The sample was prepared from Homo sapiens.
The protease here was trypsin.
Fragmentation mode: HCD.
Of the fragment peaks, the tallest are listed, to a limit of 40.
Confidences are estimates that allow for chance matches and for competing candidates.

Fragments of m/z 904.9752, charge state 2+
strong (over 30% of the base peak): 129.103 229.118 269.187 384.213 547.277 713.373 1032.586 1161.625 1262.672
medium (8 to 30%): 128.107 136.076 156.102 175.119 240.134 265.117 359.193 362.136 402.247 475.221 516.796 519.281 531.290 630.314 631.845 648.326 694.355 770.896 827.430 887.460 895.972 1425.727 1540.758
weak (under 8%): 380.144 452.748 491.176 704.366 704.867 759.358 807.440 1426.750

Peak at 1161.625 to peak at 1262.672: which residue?
The gap is 101.047, which matches threonine (T), residue mass 101.048.

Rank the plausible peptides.
(ac)-LLDYTEKPLYENLR, near certain, 99%

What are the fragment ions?
- 128.107: a1
- 136.076: Y immonium
- 156.102: b1
- 175.119: y1
- 229.118: int. LD
- 265.117: int. YT
- 269.187: b2
- 359.193: int. TEK
- 362.136: int. DYT-H2O
- 380.144: int. DYT
- 384.213: b3
- 402.247: y3
- 452.748: y7++
- 516.796: y8++
- 519.281: a4
- 531.290: y4
- 547.277: b4
- 630.314: b5-H2O
- 631.845: y10++
- 648.326: b5
- 694.355: y5
- 704.366: b11++
- 704.867: y11-NH3++
- 713.373: y11++
- 759.358: b6-H2O
- 770.896: y12++
- 807.440: y6
- 827.430: y13++
- 887.460: b7-H2O
- 895.972: precursor-H2O++
- 1032.586: y8
- 1161.625: y9
- 1262.672: y10
- 1425.727: y11
- 1540.758: y12

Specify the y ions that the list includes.
y1, y3, y4, y5, y6, y7, y8, y9, y10, y11, y12 and y13.